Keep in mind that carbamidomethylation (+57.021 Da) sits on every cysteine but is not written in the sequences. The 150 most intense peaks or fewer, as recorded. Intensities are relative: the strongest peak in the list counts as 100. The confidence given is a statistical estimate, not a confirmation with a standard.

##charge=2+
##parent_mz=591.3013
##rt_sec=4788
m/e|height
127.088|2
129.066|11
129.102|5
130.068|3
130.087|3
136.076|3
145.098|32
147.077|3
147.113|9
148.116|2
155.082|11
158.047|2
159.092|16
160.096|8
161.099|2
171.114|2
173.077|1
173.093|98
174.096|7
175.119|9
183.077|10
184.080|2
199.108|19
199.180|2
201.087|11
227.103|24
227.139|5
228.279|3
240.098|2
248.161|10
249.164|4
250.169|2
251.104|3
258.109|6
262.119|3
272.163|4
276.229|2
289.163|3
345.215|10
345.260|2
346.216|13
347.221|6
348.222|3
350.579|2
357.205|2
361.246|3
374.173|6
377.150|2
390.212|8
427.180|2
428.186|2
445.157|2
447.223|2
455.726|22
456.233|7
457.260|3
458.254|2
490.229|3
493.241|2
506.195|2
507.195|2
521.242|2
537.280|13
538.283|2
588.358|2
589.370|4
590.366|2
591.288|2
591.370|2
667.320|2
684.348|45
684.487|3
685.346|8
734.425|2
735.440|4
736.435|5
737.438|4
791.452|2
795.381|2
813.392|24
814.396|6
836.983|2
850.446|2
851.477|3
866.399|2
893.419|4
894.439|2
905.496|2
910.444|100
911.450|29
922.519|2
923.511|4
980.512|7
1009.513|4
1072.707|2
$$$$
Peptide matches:
1. TAVPEFFTNR (high)
Molecular formula: C54H80N14O16; Precursor error: +0.3 ppm; Cleavages seen: 8 of 9; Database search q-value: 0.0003; From protein: CRAL-TRIO domain-containing protein (A0A8R2AJ51); Taxon: Bombyx mori; Order not fixed by the main ion series: T1-A2
Assignments:
m/z 145.098: a2
m/z 155.082: b2-H2O
m/z 171.114: AV internal
m/z 173.093: b2
m/z 174.096: b2 isotope
m/z 175.119: y1
m/z 199.108: PE-CO internal
m/z 227.103: PE internal
m/z 272.163: b3
m/z 289.163: y2
m/z 374.173: PEF internal
m/z 390.212: y3
m/z 455.726: y7++
m/z 521.242: PEFF internal
m/z 537.280: y4
m/z 538.283: y4 isotope
m/z 667.320: y5-NH3
m/z 684.348: y5
m/z 685.346: y5 isotope
m/z 795.381: y6-H2O
m/z 813.392: y6
m/z 814.396: y6 isotope
m/z 893.419: y7-NH3
m/z 910.444: y7
m/z 911.450: y7 isotope
m/z 1009.513: y8

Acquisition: Derived from Bombyx mori. The sample: material: whole animal; time: pupa, day 3 post-pupation; stage: pupa. Enzyme used for proteolysis: trypsin. Peptides were fragmented with HCD and the spectra were recorded on Orbitrap Exploris 480.